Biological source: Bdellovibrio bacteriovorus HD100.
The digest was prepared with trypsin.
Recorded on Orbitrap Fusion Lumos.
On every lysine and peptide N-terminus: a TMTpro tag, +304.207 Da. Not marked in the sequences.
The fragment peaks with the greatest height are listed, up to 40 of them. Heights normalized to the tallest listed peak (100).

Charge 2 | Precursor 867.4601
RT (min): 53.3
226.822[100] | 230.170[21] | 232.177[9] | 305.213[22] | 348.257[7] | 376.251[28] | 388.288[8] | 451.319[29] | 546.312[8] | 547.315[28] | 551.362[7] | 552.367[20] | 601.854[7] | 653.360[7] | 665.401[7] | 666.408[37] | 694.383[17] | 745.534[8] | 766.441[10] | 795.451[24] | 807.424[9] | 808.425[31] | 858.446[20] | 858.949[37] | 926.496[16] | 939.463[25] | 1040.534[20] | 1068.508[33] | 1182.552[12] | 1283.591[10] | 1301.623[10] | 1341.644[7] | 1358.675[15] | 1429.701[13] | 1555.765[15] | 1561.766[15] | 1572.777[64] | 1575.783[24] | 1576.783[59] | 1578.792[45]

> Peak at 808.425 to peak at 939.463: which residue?
The separation is 131.038, consistent with methionine (M) at residue mass 131.040.

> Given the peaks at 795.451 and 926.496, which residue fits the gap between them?
Subtraction gives 131.045, which matches the residue mass of methionine (M) (131.040).

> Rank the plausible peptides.
AGNFNMENTK - high, 99%

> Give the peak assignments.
{"precursor-NH3++": 858.95, "y(3)": 666.41, "b(7)": 1068.51, "b(5)": 808.43, "y(1)": 451.32, "b(1)": 376.25, "b(3)": 547.32, "b(6)": 939.46, "y(4)": 795.45, "cleaved tag": 305.21, "precursor-H2O++": 858.45, "y(2)": 552.37, "y(6)": 1040.53, "b(4)": 694.38, "y(5)": 926.50, "y(9)": 1358.68, "b(8)": 1182.55, "b(9)": 1283.59, "a(1)": 348.26, "y(9)-NH3": 1341.64}

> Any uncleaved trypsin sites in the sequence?
No missed cleavages.

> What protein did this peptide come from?
Protein translocase subunit SecD (secD, Q6MKZ2), residues 226 to 235.